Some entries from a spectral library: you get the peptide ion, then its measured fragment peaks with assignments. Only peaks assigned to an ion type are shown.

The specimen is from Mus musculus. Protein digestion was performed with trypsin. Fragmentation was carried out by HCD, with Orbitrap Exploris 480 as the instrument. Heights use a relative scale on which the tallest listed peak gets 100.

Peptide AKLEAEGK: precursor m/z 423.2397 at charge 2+
129.102	100	y1-18
130.086	5	y1-17
147.113	8	y1
183.113	4	b2-17
186.123	4	y2-18
187.071	2	EG internal
200.139	10	b2
201.086	3	EA internal
204.134	20	y2
215.139	2	LE-28 internal
243.134	6	LE internal
295.213	3	b3-18
313.222	3	b3
314.172	5	LEA internal
315.167	6	y3-18
333.176	7	y3
379.209	3	y7-17(2+)
387.723	6	y7(2+)
404.213	15	y4
443.212	3	LEAE internal
515.247	5	y5-18
533.256	15	y5
646.340	39	y6
774.432	2	y7
Certainty: 99%

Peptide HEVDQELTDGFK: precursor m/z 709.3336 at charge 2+
110.071	100	immonium H
120.081	31	immonium F
129.102	30	y1-18
130.086	17	y1-17
147.113	31	y1
239.113	31	a2
249.097	17	b2-18
267.108	56	b2
294.181	6	y2
348.166	17	b3-18
351.203	30	y3
366.177	11	b3
466.230	13	y4
481.201	12	b4
567.276	17	y5
609.261	7	b5
680.362	12	y6
738.302	17	b6
809.403	6	y7
851.391	8	b7
920.437	7	y8-17
937.458	9	y8
1052.488	16	y9
1067.463	7	b9
1124.475	7	b10
1151.555	29	y10
1280.598	21	y11
Certainty: 99%

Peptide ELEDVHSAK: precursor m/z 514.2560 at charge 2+
110.071	100	immonium H
129.102	54	y1-18
130.086	22	y1-17
147.113	39	y1
215.139	92	a2
225.124	18	b2-18
305.182	40	y3
352.161	14	DVH internal
384.189	22	y7-18(2+)
442.241	37	y4
469.189	13	b4-18
481.203	11	EDVH internal
505.251	21	parent-18(2+)
541.310	26	y5
656.336	39	y6
767.367	20	y7-18
785.378	57	y7
Certainty: 99%